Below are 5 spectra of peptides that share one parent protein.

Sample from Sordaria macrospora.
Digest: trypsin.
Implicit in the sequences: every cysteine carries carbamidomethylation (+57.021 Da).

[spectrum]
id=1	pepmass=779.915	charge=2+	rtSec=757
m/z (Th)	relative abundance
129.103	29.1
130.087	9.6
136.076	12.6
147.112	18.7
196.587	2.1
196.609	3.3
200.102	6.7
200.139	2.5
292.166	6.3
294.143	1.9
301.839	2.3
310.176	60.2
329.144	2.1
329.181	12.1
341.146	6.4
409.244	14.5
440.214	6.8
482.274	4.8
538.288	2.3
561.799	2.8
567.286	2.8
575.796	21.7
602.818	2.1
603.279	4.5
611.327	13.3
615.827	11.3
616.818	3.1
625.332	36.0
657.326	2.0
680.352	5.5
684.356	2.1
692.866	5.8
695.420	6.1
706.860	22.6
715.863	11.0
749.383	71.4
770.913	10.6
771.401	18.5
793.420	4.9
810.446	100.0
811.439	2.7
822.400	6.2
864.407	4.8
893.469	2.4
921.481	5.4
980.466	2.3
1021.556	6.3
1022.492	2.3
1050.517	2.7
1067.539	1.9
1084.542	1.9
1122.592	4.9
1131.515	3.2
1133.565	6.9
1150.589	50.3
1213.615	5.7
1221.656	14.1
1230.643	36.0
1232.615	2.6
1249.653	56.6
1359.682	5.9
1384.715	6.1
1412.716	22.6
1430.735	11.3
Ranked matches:
#1 KAEPLRDPNEVYK [very high, 99%]
Peak identities:
m/z 147.112: y(1)+
m/z 310.176: y(2)+
m/z 409.244: y(3)+
m/z 538.288: y(4)+
m/z 749.383: y(6)+
m/z 864.407: y(7)+
m/z 1230.643: y(10)+
m/z 615.827: y(10)++
m/z 1359.682: y(11)+
m/z 680.352: y(11)++
m/z 1430.735: y(12)+
m/z 715.863: y(12)++
m/z 200.139: b(2)+
m/z 329.181: b(3)+
m/z 695.420: b(6)+
m/z 810.446: b(7)+
m/z 1150.589: b(10)+
m/z 575.796: b(10)++
m/z 1249.653: b(11)+
m/z 625.332: b(11)++
m/z 1412.716: b(12)+
m/z 706.860: b(12)++
m/z 129.103: y(1)-H2O+
m/z 130.087: y(1)-NH3+
m/z 292.166: y(2)-H2O+
m/z 1213.615: y(10)-NH3+
m/z 793.420: b(7)-NH3+
m/z 1133.565: b(10)-NH3+
m/z 567.286: b(10)-NH3++
m/z 1232.615: b(11)-NH3+
m/z 616.818: b(11)-NH3++
m/z 1122.592: a(10)+
m/z 1221.656: a(11)+
m/z 1384.715: a(12)+
m/z 770.913: precursor-H2O++
m/z 771.401: precursor-NH3++
m/z 341.146: int(PNE)
m/z 440.214: int(PNEV)
m/z 482.274: int(PLRD)
m/z 603.279: int(PNEVY)
m/z 136.076: Imm-Y

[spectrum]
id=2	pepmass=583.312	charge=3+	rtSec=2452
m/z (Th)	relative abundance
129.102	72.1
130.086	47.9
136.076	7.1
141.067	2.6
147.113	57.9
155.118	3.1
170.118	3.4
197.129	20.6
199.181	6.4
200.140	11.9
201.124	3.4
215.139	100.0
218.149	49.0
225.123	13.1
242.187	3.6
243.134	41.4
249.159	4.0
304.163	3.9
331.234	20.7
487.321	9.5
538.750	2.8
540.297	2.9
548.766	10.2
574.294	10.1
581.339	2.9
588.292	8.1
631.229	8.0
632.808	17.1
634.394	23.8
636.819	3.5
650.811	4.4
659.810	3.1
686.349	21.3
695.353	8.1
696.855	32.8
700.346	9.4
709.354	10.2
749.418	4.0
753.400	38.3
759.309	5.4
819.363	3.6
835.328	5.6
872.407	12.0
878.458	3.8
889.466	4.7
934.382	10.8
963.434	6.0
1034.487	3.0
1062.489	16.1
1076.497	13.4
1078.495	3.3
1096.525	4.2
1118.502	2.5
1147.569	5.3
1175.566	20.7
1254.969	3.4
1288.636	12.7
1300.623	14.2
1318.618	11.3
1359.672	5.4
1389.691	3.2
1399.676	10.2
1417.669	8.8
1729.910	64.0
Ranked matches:
#1 ELLKDRDEDFGVLAK [very high, 99%]
Peak identities:
m/z 147.113: y(1)+
m/z 218.149: y(2)+
m/z 331.234: y(3)+
m/z 487.321: y(5)+
m/z 634.394: y(6)+
m/z 749.418: y(7)+
m/z 878.458: y(8)+
m/z 632.808: y(11)++
m/z 696.855: y(12)++
m/z 753.400: y(13)++
m/z 540.297: y(14)+++
m/z 243.134: b(2)+
m/z 1318.618: b(11)+
m/z 659.810: b(11)++
m/z 1417.669: b(12)+
m/z 709.354: b(12)++
m/z 129.102: y(1)-H2O+
m/z 130.086: y(1)-NH3+
m/z 200.140: y(2)-H2O+
m/z 201.124: y(2)-NH3+
m/z 225.123: b(2)-H2O+
m/z 581.339: b(5)-H2O+
m/z 1096.525: b(9)-H2O+
m/z 548.766: b(9)-H2O++
m/z 1300.623: b(11)-H2O+
m/z 650.811: b(11)-H2O++
m/z 1399.676: b(12)-H2O+
m/z 700.346: b(12)-H2O++
m/z 215.139: a(2)+
m/z 1389.691: a(12)+
m/z 242.187: int(LK)
m/z 304.163: int(FGV)

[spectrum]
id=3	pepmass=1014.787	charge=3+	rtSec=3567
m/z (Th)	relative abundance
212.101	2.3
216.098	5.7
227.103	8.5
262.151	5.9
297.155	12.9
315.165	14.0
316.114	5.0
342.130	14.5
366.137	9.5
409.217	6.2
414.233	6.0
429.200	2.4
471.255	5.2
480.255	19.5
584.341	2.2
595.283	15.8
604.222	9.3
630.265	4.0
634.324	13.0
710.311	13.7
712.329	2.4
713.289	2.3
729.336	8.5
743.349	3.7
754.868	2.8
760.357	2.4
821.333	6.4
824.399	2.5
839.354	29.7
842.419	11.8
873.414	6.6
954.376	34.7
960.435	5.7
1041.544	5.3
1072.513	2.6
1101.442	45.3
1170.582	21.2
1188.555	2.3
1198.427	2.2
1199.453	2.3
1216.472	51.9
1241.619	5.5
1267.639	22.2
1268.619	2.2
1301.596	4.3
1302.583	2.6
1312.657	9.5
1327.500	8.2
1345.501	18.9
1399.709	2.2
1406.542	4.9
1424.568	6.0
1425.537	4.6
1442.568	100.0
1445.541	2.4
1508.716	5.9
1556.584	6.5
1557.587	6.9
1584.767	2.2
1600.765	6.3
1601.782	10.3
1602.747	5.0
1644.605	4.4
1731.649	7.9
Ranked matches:
#1 VSQVDEALKAEAASSNPEDFDEDDAFSR [very high, 99%]
Peak identities:
m/z 262.151: y(2)+
m/z 409.217: y(3)+
m/z 480.255: y(4)+
m/z 595.283: y(5)+
m/z 710.311: y(6)+
m/z 839.354: y(7)+
m/z 954.376: y(8)+
m/z 1101.442: y(9)+
m/z 1216.472: y(10)+
m/z 1345.501: y(11)+
m/z 1442.568: y(12)+
m/z 1556.584: y(13)+
m/z 315.165: b(3)+
m/z 414.233: b(4)+
m/z 729.336: b(7)+
m/z 842.419: b(8)+
m/z 1041.544: b(10)+
m/z 1170.582: b(11)+
m/z 1241.619: b(12)+
m/z 1312.657: b(13)+
m/z 1399.709: b(14)+
m/z 1600.765: b(16)+
m/z 821.333: y(7)-H2O+
m/z 1199.453: y(10)-NH3+
m/z 1327.500: y(11)-H2O+
m/z 1424.568: y(12)-H2O+
m/z 1425.537: y(12)-NH3+
m/z 713.289: y(12)-NH3++
m/z 297.155: b(3)-H2O+
m/z 712.329: b(7)-NH3+
m/z 824.399: b(8)-H2O+
m/z 212.101: int(NP)
m/z 216.098: int(SQ)
m/z 227.103: int(PE)
m/z 316.114: int(DEA)
m/z 342.130: int(PED)
m/z 604.222: int(PEDFD)
m/z 1557.587: y(13)+ M+1
m/z 1601.782: b(16)+ M+1

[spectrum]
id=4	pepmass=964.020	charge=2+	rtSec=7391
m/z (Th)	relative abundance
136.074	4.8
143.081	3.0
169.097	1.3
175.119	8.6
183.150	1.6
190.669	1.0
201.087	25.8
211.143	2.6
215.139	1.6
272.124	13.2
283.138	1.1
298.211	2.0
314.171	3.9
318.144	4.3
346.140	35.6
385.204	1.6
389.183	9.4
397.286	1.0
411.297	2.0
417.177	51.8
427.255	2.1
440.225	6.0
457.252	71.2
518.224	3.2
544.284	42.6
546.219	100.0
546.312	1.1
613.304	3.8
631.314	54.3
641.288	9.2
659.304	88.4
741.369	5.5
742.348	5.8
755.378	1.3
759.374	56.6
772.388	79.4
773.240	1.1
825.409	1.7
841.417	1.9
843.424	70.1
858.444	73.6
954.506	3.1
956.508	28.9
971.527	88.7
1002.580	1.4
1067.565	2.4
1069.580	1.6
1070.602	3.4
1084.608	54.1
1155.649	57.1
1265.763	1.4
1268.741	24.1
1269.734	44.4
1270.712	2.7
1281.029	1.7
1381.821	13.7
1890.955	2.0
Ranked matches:
#1 (-17.03)-QYAAEILAILVQSSPANR [very high, 99%]
Peak identities:
m/z 175.119: y(1)+
m/z 457.252: y(4)+
m/z 544.284: y(5)+
m/z 631.314: y(6)+
m/z 759.374: y(7)+
m/z 858.444: y(8)+
m/z 971.527: y(9)+
m/z 1084.608: y(10)+
m/z 1155.649: y(11)+
m/z 1268.741: y(12)+
m/z 1381.821: y(13)+
m/z 346.140: b(3)+
m/z 417.177: b(4)+
m/z 546.219: b(5)+
m/z 659.304: b(6)+
m/z 772.388: b(7)+
m/z 843.424: b(8)+
m/z 956.508: b(9)+
m/z 440.225: y(4)-NH3+
m/z 613.304: y(6)-H2O+
m/z 741.369: y(7)-H2O+
m/z 742.348: y(7)-NH3+
m/z 841.417: y(8)-NH3+
m/z 954.506: y(9)-NH3+
m/z 641.288: b(6)-H2O+
m/z 825.409: b(8)-H2O+
m/z 318.144: a(3)+
m/z 389.183: a(4)+
m/z 518.224: a(5)+
m/z 143.081: int(AA)
m/z 169.097: int(PA)
m/z 201.087: int(AE)
m/z 272.124: int(AAE)
m/z 283.138: int(PAN)
m/z 298.211: int(ILA)
m/z 314.171: int(AEI)
m/z 411.297: int(ILAI)
m/z 427.255: int(AEIL)
m/z 136.074: Imm-Y

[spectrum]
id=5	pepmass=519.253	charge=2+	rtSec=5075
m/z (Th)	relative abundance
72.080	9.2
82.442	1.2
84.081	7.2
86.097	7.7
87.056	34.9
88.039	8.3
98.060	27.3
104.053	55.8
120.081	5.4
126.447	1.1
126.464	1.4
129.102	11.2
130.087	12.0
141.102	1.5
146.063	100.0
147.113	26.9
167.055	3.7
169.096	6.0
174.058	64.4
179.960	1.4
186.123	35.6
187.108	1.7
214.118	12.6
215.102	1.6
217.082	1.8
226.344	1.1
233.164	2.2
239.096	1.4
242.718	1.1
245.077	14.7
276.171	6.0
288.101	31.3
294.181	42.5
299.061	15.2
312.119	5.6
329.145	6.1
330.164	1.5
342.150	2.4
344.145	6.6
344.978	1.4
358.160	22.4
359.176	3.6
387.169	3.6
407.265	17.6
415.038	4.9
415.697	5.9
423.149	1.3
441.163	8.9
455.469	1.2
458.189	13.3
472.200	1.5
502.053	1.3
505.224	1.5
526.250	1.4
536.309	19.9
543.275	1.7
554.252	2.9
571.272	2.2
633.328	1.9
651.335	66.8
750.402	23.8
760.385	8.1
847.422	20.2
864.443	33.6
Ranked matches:
#1 (+42.01)-MNVDELFK [very high, 99%]
Peak identities:
m/z 147.113: y(1)+
m/z 294.181: y(2)+
m/z 407.265: y(3)+
m/z 536.309: y(4)+
m/z 651.335: y(5)+
m/z 750.402: y(6)+
m/z 864.443: y(7)+
m/z 174.058: b(1)+
m/z 288.101: b(2)+
m/z 387.169: b(3)+
m/z 129.102: y(1)-H2O+
m/z 130.087: y(1)-NH3+
m/z 276.171: y(2)-H2O+
m/z 633.328: y(5)-H2O+
m/z 847.422: y(7)-NH3+
m/z 146.063: a(1)+
m/z 359.176: a(3)+
m/z 186.123: int(NV-CO)
m/z 187.108: int(VD-CO)
m/z 214.118: int(NV)
m/z 215.102: int(VD)
m/z 217.082: int(DE-CO)
m/z 245.077: int(DE)
m/z 329.145: int(NVD)
m/z 344.145: int(VDE)
m/z 358.160: int(DEL)
m/z 458.189: int(NVDE)
m/z 72.080: Imm-V
m/z 84.081: Imm-K-NH3
m/z 86.097: Imm-L/I
m/z 87.056: Imm-N
m/z 88.039: Imm-D
m/z 104.053: Imm-M
m/z 120.081: Imm-F

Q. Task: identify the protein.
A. Beta-catenin-like protein 1 N-terminal domain-containing protein (SMACR_08676, A0A8S8ZMN8).

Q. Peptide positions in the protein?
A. MNVDELFK (1-8), KAEPLRDPNEVYK (17-29), QYAAEILAILVQSSPANR (302-319), VSQVDEALKAEAASSNPEDFDEDDAFSR (519-546), ELLKDRDEDFGVLAK (578-592).

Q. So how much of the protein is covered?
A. 13% coverage, from 82 of 623 residues.